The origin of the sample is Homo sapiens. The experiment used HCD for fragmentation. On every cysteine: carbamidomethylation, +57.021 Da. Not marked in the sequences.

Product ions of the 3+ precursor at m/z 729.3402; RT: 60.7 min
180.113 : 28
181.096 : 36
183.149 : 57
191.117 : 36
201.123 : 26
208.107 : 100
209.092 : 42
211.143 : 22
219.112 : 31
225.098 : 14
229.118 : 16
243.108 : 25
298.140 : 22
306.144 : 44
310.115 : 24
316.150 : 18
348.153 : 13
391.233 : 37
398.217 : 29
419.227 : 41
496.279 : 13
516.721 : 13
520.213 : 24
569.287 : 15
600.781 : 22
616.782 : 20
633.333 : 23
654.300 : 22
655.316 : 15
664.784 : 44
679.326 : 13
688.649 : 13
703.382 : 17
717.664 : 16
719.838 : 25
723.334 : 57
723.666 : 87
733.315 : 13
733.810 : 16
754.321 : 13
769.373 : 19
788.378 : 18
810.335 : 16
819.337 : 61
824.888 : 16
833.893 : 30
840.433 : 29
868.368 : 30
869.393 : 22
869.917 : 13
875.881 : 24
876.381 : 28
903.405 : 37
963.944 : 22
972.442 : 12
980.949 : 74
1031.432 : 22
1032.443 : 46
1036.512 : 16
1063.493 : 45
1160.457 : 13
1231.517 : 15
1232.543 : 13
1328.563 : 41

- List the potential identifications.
  QPPLLGDHPAEYGGPHGGYHS, almost certain, 99%

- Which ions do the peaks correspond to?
  183.149 → int PL-28
208.107 → b(2)-18
209.092 → b(2)-17
211.143 → int PL
225.098 → y(2)-18
243.108 → y(2)
298.140 → int PAE
306.144 → b(3)-17
310.115 → int GDH
419.227 → b(4)-17
496.279 → int PLLGD
520.213 → y(5)
569.287 → b(11)-18^2
633.333 → int PLLGDH
654.300 → y(19)^3
664.784 → y(13)^2
679.326 → b(13)-18^2
703.382 → b(7)-18
723.334 → precursor-18^3
723.666 → precursor-17^3
733.315 → y(14)^2
733.810 → y(14)^2 M+1
754.321 → y(7)
810.335 → y(16)-18^2
819.337 → y(16)^2
824.888 → b(16)-18^2
833.893 → b(16)^2
840.433 → b(8)-18
868.368 → y(9)
875.881 → y(17)^2
876.381 → y(17)^2 M+1
963.944 → b(19)-17^2
972.442 → b(19)^2
980.949 → y(19)^2
1031.432 → y(10)
1160.457 → y(11)
1231.517 → y(12)
1328.563 → y(13)